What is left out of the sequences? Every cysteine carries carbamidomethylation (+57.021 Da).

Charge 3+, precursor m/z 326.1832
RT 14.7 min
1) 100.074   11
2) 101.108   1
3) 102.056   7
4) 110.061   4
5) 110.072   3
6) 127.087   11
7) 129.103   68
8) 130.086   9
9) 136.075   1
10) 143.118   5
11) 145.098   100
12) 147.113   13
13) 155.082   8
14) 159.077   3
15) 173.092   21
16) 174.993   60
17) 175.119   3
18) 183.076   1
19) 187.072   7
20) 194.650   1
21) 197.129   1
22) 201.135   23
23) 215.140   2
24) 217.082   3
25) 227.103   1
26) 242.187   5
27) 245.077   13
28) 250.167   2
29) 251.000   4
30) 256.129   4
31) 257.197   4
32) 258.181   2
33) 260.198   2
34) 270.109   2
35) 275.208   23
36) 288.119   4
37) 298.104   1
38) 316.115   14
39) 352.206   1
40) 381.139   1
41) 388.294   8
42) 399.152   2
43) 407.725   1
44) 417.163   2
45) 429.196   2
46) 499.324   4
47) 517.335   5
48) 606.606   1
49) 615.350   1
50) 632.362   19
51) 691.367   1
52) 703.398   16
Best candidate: TATADEIKK
ID confidence: secure, 99%
Modified residues: none; Theoretical neutral mass: 975.5237 Da; Share of listed intensity explained: 73%; Measured neutral mass: 975.528 Da; Residues whose order the peaks leave open: T1-A2
Marked peaks: 147.113: y1 | 275.208: y2 | 388.294: y3 | 194.650: y3²⁺ | 517.335: y4 | 632.362: y5 | 703.398: y6 | 352.206: y6²⁺ | 173.092: b2 | 129.103: y1-H2O | 130.086: y1-NH3 | 257.197: y2-H2O | 258.181: y2-NH3 | 499.324: y4-H2O | 250.167: y4-H2O²⁺ | 155.082: b2-H2O | 256.129: b3-H2O | 145.098: a2 | 159.077: int. AD-CO | 187.072: int. AD | 217.082: int. DE-CO | 242.187: int. IK | 245.077: int. DE | 270.109: int. TAD-H2O | 288.119: int. TAD | 298.104: int. ADE-H2O | 316.115: int. ADE | 417.163: int. TADE | 429.196: int. ADEI | 101.108: immonium K | 102.056: immonium E

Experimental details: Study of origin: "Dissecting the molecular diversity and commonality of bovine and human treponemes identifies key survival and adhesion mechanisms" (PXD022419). Digested with trypsin. Spectra were acquired on Q Exactive.